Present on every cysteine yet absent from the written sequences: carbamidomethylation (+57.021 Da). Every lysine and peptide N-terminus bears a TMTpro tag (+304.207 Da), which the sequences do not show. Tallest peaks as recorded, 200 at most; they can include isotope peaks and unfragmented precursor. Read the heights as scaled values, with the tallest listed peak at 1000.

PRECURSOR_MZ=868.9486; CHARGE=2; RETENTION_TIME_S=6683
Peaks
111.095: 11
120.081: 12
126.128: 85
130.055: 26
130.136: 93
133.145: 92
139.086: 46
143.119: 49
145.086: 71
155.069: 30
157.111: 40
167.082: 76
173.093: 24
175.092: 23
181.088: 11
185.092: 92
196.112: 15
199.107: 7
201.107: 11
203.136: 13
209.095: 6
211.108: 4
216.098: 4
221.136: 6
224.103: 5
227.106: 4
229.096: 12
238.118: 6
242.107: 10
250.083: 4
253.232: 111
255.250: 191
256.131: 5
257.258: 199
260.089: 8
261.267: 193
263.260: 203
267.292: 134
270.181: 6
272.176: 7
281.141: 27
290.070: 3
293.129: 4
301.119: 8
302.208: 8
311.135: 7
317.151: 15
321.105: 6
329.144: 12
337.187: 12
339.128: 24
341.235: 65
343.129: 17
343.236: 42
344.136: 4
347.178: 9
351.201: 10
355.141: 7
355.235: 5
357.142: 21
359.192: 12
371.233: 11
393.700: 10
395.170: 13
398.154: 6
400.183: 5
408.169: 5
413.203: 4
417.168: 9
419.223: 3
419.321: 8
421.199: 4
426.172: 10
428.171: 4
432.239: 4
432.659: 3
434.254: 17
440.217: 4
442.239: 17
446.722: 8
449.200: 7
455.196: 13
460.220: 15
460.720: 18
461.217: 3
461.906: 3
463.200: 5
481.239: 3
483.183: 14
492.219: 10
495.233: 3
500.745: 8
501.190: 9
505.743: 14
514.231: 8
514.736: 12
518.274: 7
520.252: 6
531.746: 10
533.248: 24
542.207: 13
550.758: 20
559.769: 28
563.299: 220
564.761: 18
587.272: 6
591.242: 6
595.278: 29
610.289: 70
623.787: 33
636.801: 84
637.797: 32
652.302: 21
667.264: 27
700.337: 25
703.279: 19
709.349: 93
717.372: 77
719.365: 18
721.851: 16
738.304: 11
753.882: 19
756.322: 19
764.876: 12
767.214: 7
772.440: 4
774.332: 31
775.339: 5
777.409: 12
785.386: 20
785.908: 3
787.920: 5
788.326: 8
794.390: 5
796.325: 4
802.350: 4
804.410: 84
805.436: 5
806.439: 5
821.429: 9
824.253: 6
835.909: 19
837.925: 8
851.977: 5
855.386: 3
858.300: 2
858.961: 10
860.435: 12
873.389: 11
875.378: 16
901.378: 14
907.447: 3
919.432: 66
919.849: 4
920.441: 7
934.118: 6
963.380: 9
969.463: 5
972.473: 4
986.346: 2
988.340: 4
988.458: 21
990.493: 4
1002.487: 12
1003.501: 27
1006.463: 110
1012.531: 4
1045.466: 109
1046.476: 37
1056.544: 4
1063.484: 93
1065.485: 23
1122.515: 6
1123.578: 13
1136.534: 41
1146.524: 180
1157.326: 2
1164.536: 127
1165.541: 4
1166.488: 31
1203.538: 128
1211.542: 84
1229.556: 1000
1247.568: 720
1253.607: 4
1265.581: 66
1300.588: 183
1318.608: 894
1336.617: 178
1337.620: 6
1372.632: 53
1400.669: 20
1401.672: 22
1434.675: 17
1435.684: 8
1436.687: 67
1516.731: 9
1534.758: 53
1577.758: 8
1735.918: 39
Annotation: y2 = 203.136, y3 = 302.208, b1 = 434.254, b2 = 563.299, b4 = 717.372, b5 = 804.410, b6 = 919.432, b7 = 1006.463, b8 = 1063.484, b9 = 1164.536, b10 = 1265.581, b11 = 1336.617, b13 = 1534.758, b7-H2O = 988.458, b8-H2O = 1045.466, b9-H2O = 1146.524, b10-H2O = 1247.568, b11-H2O = 1318.608, b13-H2O = 1516.731, a9 = 1136.534, prec-NH3^2 = 860.435, int TA = 173.093, int GSD = 260.089, int AVV = 270.181, int PGSD = 357.142, int PGSDSG = 501.190, reporter = 126.128, reporter = 130.136, reporter = 133.145, b6 iso1 = 920.441, b8-H2O iso1 = 1046.476, b9 iso1 = 1165.541, b11 iso1 = 1337.620
Peptide call: EEPGSDSGTTAVVAL (confidence 99%)
Modified residues: only the fixed ones
Chemical formula: C67[13C]7H122N16[15N]2O29
Matched intensity: 42%
Neutral mass: 1735.883 Da
Peptide ends: one end was not made by the enzyme

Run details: Derived from Cricetulus griseus. Sample conditions: run type: fraction series; strain: CHO-K1 GS; material: cells; extract: tryptic peptides, high pH reversed-phase fraction; fraction: fraction 1. Cleaved with trypsin. The experiment used timsTOF Pro as its mass spectrometer.